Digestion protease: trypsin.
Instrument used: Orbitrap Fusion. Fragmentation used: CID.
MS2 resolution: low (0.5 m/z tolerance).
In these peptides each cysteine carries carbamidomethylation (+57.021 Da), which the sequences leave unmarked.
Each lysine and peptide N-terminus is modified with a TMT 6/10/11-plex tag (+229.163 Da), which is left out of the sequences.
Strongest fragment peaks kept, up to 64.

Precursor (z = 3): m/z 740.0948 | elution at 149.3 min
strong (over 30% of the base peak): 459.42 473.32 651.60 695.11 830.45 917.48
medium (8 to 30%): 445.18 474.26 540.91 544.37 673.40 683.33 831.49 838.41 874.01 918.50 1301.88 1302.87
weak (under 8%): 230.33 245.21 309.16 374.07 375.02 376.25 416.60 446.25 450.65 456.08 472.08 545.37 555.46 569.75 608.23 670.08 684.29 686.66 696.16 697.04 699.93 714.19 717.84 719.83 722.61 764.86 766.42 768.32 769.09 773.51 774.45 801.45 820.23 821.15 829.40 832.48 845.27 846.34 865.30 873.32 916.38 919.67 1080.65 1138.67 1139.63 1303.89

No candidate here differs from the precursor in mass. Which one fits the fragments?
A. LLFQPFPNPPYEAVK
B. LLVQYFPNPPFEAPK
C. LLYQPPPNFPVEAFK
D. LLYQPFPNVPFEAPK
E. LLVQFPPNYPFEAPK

E. For the b and y ions, the match counts are 4 for A, 15 for B, 3 for C, 9 for D and 18 for E.

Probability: 0.99
Annotation: y1 (376.25), y2 (473.32), y3 (544.37), y4 (673.40), y6 (917.48), y6^2+ (459.42), y7 (1080.65), y7^2+ (540.91), y10^2+ (695.11), y11^2+ (768.32), b3 (555.46), b4 (683.33), b5 (830.45), b8 (1138.67), b8^2+ (569.75), b9 (1301.88), b9^2+ (651.60), b10^2+ (699.93), b11^2+ (773.51), b12^2+ (838.41), y2 isotope (474.26), y3 isotope (545.37), b4 isotope (684.29), b5 isotope (831.49), y6 isotope (918.50), b9 isotope (1302.87)